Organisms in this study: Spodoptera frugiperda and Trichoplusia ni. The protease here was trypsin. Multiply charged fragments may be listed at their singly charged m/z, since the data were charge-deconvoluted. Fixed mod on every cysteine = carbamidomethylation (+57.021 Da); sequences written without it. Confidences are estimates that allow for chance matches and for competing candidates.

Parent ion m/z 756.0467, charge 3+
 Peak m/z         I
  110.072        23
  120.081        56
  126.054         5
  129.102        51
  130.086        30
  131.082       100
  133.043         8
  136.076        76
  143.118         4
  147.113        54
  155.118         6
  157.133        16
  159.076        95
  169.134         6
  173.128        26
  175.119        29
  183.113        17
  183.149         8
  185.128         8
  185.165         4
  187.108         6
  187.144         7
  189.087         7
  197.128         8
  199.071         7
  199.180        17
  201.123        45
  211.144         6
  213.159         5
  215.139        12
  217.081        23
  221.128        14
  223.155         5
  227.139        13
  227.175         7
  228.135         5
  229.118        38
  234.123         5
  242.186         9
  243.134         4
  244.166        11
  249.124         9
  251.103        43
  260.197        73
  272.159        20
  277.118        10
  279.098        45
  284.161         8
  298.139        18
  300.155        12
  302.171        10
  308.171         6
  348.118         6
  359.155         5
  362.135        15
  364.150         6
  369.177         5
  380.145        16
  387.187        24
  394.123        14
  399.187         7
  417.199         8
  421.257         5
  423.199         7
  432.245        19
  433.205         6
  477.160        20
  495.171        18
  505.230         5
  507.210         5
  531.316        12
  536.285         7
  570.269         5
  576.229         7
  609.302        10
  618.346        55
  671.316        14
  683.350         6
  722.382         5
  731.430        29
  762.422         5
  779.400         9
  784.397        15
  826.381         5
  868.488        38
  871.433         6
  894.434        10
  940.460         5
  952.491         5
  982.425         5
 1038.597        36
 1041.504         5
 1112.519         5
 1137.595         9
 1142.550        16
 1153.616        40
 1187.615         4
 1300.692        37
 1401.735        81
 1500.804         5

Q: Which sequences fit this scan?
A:
1. SALDYDTVTFDGLHISVGDLK (high)

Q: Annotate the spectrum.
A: 110.072 (immonium H) | 120.081 (immonium F) | 129.102 (y1-18) | 130.086 (y1-17) | 131.082 (a2) | 136.076 (immonium Y) | 147.113 (y1) | 157.133 (int. AL-28) | 159.076 (b2) | 173.128 (int. TV-28) | 183.113 (int. TV-18) | 185.128 (int. AL) | 187.108 (int. SV) | 189.087 (int. DT-28) | 199.071 (int. DT-18) | 201.123 (int. TV) | 217.081 (int. DT) | 221.128 (int. TF-28) | 229.118 (int. LD) | 242.186 (y2-18) | 244.166 (a3) | 249.124 (int. TF) | 251.103 (int. DY-28) | 260.197 (y2) | 272.159 (b3) | 279.098 (int. DY) | 284.161 (int. TVT-18) | 300.155 (int. ALD) | 302.171 (int. TVT) | 308.171 (int. GLH) | 359.155 (int. SVGD) | 362.135 (int. YDT-18) | 364.150 (int. TFD) | 369.177 (b4-18) | 380.145 (int. YDT) | 387.187 (b4) | 394.123 (int. DYD) | 417.199 (int. DTVT) | 421.257 (int. GLHI) | 423.199 (int. DGLH) | 432.245 (y4) | 433.205 (int. FDGL) | 495.171 (int. DYDT) | 507.210 (int. LDYD) | 531.316 (y5) | 618.346 (y6) | 731.430 (y7) | 868.488 (y8) | 1038.597 (y10) | 1153.616 (y11) | 1300.692 (y12) | 1401.735 (y13) | 1500.804 (y14)

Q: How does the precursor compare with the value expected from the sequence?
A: From the calculated m/z, 756.0461, an error of +0.8 ppm follows.

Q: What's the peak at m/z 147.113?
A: The annotation at m/z 147.113 is y1, which stands for the last residue (K), charge 1+.

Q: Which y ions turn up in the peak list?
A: y1, y2, y4, y5, y6, y7, y8, y10, y11, y12, y13 and y14.

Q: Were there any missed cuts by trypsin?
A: There are none.